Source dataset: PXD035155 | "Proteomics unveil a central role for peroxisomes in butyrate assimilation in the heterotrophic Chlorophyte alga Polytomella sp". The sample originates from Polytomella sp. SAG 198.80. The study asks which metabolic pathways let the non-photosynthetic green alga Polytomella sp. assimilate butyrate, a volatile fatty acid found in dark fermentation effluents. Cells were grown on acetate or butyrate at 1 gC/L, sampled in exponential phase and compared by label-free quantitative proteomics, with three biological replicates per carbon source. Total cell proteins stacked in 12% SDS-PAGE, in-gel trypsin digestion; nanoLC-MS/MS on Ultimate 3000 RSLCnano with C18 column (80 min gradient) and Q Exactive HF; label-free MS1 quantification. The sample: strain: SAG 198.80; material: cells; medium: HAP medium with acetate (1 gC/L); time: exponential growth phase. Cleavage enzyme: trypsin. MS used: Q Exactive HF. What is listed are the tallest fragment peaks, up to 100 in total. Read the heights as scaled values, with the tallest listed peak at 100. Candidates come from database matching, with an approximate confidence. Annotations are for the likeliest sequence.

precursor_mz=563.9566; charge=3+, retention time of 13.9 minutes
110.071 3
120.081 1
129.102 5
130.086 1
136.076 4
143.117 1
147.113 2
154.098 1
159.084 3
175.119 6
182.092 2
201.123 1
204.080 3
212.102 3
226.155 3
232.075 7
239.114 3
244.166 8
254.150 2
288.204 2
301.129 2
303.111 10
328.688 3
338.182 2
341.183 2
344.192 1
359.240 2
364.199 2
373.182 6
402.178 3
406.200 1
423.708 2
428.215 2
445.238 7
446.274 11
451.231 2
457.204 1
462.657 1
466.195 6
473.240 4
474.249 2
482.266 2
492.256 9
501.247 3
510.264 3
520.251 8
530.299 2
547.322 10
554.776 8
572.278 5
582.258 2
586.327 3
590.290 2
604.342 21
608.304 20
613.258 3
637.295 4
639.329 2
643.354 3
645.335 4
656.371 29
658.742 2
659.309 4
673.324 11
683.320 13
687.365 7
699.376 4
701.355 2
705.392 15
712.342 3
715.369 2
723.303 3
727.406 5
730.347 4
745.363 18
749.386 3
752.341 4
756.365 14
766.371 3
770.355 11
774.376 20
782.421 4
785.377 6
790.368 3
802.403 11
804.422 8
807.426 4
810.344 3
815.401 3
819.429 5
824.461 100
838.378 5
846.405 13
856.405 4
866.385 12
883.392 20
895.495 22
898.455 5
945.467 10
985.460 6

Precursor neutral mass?
1688.848 Da, found by subtracting 1.00728 from the m/z and multiplying the difference by 3.

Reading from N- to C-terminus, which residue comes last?
Arginine, symbol R.

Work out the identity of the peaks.
175.12 -> y1 +R, 288.20 -> y2 +L, 359.24 -> y3 +A, 446.27 -> y4 +S, 547.32 -> y5 +T, 604.34 -> y6 +G, 705.39 -> y7 +T, 819.43 -> y8 +N, 510.26 -> b5, 673.32 -> b6 +Y, 774.38 -> b7 +T, 985.46 -> b9 +PN, 572.28 -> b11++ +TG, 530.30 -> y5-NH3, 586.33 -> y6-H2O, 687.37 -> y7-H2O, 344.19 -> y7-H2O++, 802.40 -> y8-NH3, 701.36 -> y13-NH3++, 254.15 -> b3-H2O, 492.26 -> b5-H2O, 756.37 -> b7-H2O, 244.17 -> a3, 645.34 -> a6, 402.18 -> THY internal, 110.07 -> immonium H, 136.08 -> immonium Y

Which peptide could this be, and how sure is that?
* TGITHYTPNTGTSALR (confidence 99%)

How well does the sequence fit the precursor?
The computed m/z is 563.9567; the error is therefore -0.1 ppm.

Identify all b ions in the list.
b5, b6, b7, b9 and b11.